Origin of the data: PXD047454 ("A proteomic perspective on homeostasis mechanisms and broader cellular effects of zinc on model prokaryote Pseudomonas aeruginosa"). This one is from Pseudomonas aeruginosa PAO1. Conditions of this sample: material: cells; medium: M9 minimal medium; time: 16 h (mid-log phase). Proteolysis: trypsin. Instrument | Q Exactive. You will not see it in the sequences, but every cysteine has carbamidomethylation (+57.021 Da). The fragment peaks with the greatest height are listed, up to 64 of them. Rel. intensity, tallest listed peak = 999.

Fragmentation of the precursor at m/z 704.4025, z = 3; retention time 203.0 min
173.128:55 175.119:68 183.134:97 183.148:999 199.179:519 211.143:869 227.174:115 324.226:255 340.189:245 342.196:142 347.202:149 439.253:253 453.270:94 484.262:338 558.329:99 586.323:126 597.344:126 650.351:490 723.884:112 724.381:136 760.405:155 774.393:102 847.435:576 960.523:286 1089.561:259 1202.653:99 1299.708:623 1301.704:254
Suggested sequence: LLPLLDFPLELSYLHATR
Estimated confidence: 0.99
Other contenders: none in contention
Molecular formula: C101H159N23O26
Monoisotopic mass: 2110.1827 Da
Precursor mass error: +1.4 ppm
Source protein: Probable purine/pyrimidine phosphoribosyl transferase (PA4645, Q9HVE7)
Organism: Pseudomonas aeruginosa
Observed mass: 2110.186 Da
Residues whose order the peaks leave open: L4-D6, A16-T17
Marked peaks: 175.119 (y1); 347.202 (y3); 484.262 (y4); 597.344 (y5); 760.405 (y6); 847.435 (y7); 960.523 (y8); 1089.561 (y9); 1202.653 (y10); 1299.708 (y11); 650.351 (y11²⁺); 723.884 (y12²⁺); 227.174 (b2); 324.226 (b3); 199.179 (a2); 183.148 (internal-LP-CO); 211.143 (internal-LP); 439.253 (internal-PLLD); 453.270 (internal-PLEL); 586.323 (internal-PLLDF); 724.381 (y12²⁺+i)